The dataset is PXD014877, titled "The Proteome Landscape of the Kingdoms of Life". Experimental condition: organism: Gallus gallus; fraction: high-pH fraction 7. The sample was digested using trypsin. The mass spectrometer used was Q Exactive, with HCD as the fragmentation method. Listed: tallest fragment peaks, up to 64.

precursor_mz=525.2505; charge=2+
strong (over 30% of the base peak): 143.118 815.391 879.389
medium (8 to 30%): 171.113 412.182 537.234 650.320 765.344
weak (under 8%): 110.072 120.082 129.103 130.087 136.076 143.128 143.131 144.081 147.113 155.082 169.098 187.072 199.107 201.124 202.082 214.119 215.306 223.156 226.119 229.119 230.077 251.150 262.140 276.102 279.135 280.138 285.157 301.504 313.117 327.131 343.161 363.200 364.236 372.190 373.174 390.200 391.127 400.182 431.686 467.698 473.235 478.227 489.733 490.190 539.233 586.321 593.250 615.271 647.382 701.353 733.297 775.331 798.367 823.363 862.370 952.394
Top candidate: AVNDIM[Oxidation]QDK
Match confidence: very high, 99%
PTMs: oxidation on M6; Molecular formula: C42H72N12O17S; Calculated monoisotopic mass: 1048.4859 Da; Precursor mass error: +0.5 ppm; Explained intensity: 77%; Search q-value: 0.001; Precursor neutral mass: 1048.486 Da
Peak assignments:
  147.113 y1
  262.140 y2
  390.200 y3
  537.234 y4
  650.320 y5
  765.344 y6
  879.389 y7
  489.733 y8^2+
  171.113 b2
  285.157 b3
  400.182 b4
  129.103 y1-H2O
  130.087 y1-NH3
  372.190 y3-H2O
  373.174 y3-NH3
  473.235 y4-CH4SO
  586.321 y5-CH4SO
  815.391 y7-CH4SO
  862.370 y7-NH3
  431.686 y7-NH3^2+
  143.118 a2
  201.124 int DI-CO
  202.082 int ND-CO
  214.119 int VN
  229.119 int DI
  230.077 int ND
  276.102 int M[Oxidation]Q
  343.161 int NDI
  391.127 int M[Oxidation]QD